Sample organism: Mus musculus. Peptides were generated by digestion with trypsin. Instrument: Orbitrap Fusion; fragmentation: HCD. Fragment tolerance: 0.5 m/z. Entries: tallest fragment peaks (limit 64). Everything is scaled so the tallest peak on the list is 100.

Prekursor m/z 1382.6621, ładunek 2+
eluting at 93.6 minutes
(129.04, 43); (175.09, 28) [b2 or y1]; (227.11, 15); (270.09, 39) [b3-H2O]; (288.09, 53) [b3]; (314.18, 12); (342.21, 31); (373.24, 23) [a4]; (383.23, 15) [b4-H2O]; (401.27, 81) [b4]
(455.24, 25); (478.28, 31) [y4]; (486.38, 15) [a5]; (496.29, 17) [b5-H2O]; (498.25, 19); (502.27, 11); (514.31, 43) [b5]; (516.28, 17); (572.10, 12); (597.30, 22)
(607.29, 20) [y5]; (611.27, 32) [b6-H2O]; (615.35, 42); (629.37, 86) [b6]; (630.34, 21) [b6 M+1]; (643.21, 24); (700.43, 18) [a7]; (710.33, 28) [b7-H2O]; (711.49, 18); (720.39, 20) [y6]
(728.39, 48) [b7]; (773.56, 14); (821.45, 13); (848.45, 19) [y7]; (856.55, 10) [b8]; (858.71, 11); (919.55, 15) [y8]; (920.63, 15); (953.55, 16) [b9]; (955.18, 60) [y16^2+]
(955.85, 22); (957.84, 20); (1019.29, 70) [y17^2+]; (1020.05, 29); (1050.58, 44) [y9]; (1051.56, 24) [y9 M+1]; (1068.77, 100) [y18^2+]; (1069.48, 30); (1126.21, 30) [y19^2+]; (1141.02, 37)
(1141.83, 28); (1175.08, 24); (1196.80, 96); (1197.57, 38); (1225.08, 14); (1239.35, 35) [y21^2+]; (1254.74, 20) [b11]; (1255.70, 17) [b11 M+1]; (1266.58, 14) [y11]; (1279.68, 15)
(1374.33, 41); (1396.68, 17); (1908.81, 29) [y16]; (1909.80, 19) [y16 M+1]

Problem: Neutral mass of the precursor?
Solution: 2763.310 Da, i.e. (m/z − 1.00728) × 2.

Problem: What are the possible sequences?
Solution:
1) SSILLDVKPWDDETDMAQLETCVR: 99%

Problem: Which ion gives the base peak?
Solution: The identity of the m/z 1068.77 peak is y18^2+: the last 18 residues (VKPWDDETDMAQLETCVR), charge 2+.

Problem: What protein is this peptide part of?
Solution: Elongation factor 1-delta (Eef1d, P57776), residues 196 to 219.